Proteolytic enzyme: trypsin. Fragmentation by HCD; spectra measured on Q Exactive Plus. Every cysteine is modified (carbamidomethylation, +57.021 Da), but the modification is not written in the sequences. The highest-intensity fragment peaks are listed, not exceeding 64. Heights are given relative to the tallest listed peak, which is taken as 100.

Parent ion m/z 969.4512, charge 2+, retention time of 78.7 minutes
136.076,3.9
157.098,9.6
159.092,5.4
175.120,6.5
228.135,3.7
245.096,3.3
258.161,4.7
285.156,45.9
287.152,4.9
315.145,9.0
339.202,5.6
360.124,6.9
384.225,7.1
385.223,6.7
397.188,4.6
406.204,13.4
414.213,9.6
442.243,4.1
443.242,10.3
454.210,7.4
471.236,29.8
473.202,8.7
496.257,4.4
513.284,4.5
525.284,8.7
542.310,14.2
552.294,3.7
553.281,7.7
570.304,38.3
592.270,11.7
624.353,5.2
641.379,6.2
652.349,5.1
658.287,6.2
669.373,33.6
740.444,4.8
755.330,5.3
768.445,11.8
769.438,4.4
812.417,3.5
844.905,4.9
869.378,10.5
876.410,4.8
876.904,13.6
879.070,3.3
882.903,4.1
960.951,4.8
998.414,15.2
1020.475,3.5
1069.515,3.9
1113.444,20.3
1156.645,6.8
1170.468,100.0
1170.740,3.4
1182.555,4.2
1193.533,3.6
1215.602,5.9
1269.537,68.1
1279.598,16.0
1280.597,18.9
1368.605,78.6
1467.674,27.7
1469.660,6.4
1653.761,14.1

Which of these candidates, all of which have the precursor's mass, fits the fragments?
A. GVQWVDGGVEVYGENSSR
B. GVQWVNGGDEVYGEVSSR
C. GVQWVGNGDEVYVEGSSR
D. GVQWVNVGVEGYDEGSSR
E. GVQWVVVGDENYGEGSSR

Candidate E: GVQWVVVGDENYGEGSSR.

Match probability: 99%
Fragment annotation: 175.120 y1 | 406.204 y4 | 592.270 y6 | 755.330 y7 | 869.378 y8 | 998.414 y9 | 1113.444 y10 | 1170.468 y11 | 1269.537 y12 | 1368.605 y13 | 1467.674 y14 | 1653.761 y15 | 157.098 b2 | 285.156 b3 | 471.236 b4 | 570.304 b5 | 669.373 b6 | 768.445 b7 | 882.903 y16-NH3(2+) | 454.210 b4-NH3 | 552.294 b5-H2O | 553.281 b5-NH3 | 652.349 b6-NH3 | 443.242 a4 | 542.310 a5 | 641.379 a6 | 740.444 a7 | 228.135 int(VQ) | 287.152 int(QW-CO) | 315.145 int(QW) | 385.223 int(WVV) | 414.213 int(VQW) | 513.284 int(VQWV) | 136.076 imm Y | 159.092 imm W